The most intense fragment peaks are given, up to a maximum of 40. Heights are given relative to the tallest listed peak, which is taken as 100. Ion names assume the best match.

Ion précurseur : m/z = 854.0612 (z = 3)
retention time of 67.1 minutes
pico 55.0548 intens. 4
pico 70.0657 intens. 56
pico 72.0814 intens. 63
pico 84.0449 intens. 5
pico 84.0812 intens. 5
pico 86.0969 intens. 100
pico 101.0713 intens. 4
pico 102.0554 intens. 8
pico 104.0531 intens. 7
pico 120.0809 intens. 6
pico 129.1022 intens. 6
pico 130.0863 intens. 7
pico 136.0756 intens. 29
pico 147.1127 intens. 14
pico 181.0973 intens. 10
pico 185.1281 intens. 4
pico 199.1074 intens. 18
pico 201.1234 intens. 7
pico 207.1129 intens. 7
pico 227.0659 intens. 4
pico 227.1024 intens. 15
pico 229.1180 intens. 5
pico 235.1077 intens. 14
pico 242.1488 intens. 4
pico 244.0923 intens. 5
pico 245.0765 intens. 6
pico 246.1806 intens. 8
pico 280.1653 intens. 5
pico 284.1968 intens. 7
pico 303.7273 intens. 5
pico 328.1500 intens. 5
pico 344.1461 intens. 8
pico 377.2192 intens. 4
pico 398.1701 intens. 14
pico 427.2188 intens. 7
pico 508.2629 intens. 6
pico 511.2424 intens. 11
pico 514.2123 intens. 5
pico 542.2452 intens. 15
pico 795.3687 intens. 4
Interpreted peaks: y1 +K at 147.1127, y2 +V at 246.1806, y3 +M at 377.2192, y4 +M at 508.2629, y7 +TAD at 795.3687, y9^2 +PE at 511.2424, b2 +YA at 235.1077, b3 +Y at 398.1701, y1-H2O at 129.1022, y1-NH3 at 130.0863, a2 at 207.1129, internal PT-H2O at 181.0973, internal PT at 199.1074, internal TV at 201.1234, internal ED-H2O at 227.0659, internal PE at 227.1024, internal VE at 229.1180, internal LQ at 242.1488, internal QD at 244.0923, internal ED at 245.0765, internal PET at 328.1500, internal VED at 344.1461, internal PTVE at 427.2188, internal PETAD at 514.2123, internal PTVED at 542.2452, immonium P at 70.0657, immonium V at 72.0814, immonium E-H2O at 84.0449, immonium K-NH3 at 84.0812, immonium L/I at 86.0969, immonium Q at 101.0713, immonium E at 102.0554, immonium M at 104.0531, immonium Y at 136.0756
Best match: YAYLQDMPTVEDLPETADMMVK
Confidence in the match: 0.90
Calculated mass: 2559.1583 Da; Error: +1.4 ppm; Organism: Fructobacillus tropaeoli; Observed mass: 2559.162 Da; Stretches of unproven order: Y1-A2, L4-L13, P14-E15, T16-D18

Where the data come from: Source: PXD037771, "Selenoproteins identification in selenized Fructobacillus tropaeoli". The material is from Fructobacillus tropaeoli. Sample conditions: strain: CRL 2034; material: cell-free extract; medium: MRSf; time: 24 h growth; extract: size-exclusion chromatography selenium peak fraction, trypsin digest. Enzyme used for proteolysis: trypsin. MS instrument: Q Exactive HF | fragmentation: HCD.